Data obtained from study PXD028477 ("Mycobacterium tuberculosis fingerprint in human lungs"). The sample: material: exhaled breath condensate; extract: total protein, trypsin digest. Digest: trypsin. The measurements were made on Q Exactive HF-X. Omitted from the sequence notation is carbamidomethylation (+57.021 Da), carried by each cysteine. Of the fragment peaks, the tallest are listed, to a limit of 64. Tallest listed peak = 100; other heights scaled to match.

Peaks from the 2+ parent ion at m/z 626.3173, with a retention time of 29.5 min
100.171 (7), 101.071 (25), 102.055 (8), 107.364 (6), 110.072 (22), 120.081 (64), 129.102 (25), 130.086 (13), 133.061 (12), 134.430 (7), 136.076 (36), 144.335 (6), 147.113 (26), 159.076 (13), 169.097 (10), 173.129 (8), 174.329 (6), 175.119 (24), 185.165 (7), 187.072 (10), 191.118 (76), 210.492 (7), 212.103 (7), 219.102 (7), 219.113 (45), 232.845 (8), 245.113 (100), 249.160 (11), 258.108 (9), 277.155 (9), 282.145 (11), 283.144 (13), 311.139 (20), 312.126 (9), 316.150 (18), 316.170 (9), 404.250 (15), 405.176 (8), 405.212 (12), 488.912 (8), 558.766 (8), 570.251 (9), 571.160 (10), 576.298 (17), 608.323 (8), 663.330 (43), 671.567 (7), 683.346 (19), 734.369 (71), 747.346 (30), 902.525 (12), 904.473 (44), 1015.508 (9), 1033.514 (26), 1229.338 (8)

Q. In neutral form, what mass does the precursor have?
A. The calculation (m/z − 1.00728) × 2 returns 1250.620 Da.

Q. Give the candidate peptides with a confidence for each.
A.
1. AFEGIASGDGTVK: 99%

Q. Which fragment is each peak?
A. 147.113 (y1), 404.250 (y4), 576.298 (y6), 663.330 (y7), 734.369 (y8), 904.473 (y10), 1033.514 (y11), 219.113 (b2), 405.176 (b4), 129.102 (y1-H2O), 130.086 (y1-NH3), 1015.508 (y11-H2O), 191.118 (a2), 159.076 (int. AS), 187.072 (int. EG), 102.055 (imm E), 120.081 (imm F)

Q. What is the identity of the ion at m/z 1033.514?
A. The peak at m/z 1033.514 comes from y11, that is, the last 11 residues (EGIASGDGTVK), charge 1+.

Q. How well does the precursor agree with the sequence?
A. The calculated value is m/z 626.3144, and the resulting error is +4.6 ppm.